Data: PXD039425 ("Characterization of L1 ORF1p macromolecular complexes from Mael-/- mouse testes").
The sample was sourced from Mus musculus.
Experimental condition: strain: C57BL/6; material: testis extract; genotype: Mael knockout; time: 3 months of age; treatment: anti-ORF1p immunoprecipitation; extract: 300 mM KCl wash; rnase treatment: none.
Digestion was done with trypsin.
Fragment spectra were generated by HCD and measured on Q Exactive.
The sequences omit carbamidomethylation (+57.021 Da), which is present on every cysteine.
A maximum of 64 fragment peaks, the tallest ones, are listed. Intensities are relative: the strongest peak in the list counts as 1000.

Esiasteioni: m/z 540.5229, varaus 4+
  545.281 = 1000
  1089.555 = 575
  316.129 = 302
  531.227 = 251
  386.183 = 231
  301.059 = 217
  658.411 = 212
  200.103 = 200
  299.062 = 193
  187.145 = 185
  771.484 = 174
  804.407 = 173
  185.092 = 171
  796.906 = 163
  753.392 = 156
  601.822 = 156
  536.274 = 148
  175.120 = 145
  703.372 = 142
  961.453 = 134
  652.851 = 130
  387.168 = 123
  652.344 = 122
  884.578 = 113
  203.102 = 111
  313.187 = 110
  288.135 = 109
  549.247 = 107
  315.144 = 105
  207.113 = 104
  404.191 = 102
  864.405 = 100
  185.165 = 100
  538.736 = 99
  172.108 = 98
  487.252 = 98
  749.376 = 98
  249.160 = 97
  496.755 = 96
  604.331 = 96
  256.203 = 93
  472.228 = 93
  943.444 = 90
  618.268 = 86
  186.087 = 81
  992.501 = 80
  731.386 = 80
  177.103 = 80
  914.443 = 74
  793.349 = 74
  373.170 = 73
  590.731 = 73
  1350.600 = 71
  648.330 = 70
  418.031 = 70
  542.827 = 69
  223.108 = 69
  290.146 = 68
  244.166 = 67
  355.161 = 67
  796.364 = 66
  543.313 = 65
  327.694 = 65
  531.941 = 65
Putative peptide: QGFAYSTTTIPKDRETSEK
Chance of being right: 0.99
Modifications: none
Share of listed intensity explained: 47%
Bonds covered: 10 of 18
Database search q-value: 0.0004
Measured neutral mass: 2158.062 Da
Order not fixed by the main ion series: Q1-G2, F3-A4, R14-K19
Explained peaks:
749.376	y6
864.405	y7
992.501	y8
496.755	y8++
1089.555	y9
545.281	y9++
601.822	y10++
652.344	y11++
753.392	y13++
796.906	y14++
186.087	b2
404.191	b4
648.330	b12++
288.135	y5-H2O++
315.144	b3-H2O
316.129	b3-NH3
386.183	b4-H2O
387.168	b4-NH3
549.247	b5-H2O
185.092	int(TT-H2O)
203.102	int(TT)
652.851	y11++ isotope